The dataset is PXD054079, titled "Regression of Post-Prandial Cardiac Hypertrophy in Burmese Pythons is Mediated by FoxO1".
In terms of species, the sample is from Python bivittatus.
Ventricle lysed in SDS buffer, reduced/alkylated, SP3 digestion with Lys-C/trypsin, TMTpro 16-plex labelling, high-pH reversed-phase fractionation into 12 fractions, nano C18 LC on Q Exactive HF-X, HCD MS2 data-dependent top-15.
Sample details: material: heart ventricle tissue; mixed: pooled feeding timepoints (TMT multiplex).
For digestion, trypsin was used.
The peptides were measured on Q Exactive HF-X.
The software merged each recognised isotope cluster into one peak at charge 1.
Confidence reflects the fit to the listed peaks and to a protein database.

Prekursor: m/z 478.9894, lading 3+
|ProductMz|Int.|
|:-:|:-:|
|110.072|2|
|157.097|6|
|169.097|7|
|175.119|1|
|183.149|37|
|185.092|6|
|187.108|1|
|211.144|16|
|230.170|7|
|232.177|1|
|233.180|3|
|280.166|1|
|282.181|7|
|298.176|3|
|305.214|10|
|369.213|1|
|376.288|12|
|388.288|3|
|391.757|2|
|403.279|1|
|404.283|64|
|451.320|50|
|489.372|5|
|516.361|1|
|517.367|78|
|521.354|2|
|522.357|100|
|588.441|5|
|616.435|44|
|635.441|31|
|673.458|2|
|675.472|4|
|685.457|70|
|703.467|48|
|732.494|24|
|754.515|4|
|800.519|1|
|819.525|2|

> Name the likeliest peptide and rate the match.
#1 [+304.2071]-VIVSPLAK[+304.2071] (0.99)

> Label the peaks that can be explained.
* 451.320 = y1
* 522.357 = y2
* 635.441 = y3
* 732.494 = y4
* 819.525 = y5
* 404.283 = b1
* 517.367 = b2
* 616.435 = b3
* 703.467 = b4
* 800.519 = b5
* 685.457 = b4-H2O
* 376.288 = a1
* 489.372 = a2
* 588.441 = a3
* 675.472 = a4
* 157.097 = internal-SP-CO
* 169.097 = internal-VS-H2O
* 183.149 = internal-PL-CO
* 185.092 = internal-SP
* 187.108 = internal-VS
* 211.144 = internal-PL
* 280.166 = internal-SPL-H2O
* 282.181 = internal-PLA
* 298.176 = internal-SPL
* 369.213 = internal-SPLA
* 305.214 = whole tag

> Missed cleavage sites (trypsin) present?
None.